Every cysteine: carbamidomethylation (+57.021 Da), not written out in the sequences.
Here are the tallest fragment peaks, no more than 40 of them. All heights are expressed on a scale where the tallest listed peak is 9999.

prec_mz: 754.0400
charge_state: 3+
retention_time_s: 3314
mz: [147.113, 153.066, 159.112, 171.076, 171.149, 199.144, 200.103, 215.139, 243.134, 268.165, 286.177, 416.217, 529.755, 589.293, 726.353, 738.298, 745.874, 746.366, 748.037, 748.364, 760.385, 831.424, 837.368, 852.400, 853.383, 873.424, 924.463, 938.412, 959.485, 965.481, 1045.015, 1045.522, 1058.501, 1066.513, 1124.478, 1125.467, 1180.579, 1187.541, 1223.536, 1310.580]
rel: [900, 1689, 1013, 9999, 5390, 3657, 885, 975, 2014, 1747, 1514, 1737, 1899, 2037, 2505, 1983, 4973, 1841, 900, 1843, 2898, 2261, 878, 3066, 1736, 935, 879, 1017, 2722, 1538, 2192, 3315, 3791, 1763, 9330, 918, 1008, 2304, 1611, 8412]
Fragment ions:
- y1, 147.113
- y9²⁺, 529.755
- y5, 589.293
- y6, 726.353
- p-H2O³⁺, 748.037
- p-NH3³⁺, 748.364
- y7, 873.424
- y18²⁺, 1045.015
- y18²⁺ 13C, 1045.522
- y9, 1058.501
- y10, 1187.541
Best match: [Acetyl]-ELEFTVAQLEGQFHQENAK
Match probability: 0.90
Modified residues: acetylation on the N-terminus
Calculated mass: 2259.0808 Da
Precursor mass error: +7.7 ppm
Share of listed intensity explained: 22%
Cleavages seen: 7 of 18
Protein: KN motif and ankyrin repeat domain-containing protein 4 (KANK4, Q5T7N3)
Location: 386-404
Species: Homo sapiens
Precursor neutral mass: 2259.098 Da
Order taken from the database: L2-L9, G11-Q12, Q15-A18

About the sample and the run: Sample from Homo sapiens. Digestion enzyme: trypsin. Note that fragmentation was by HCD.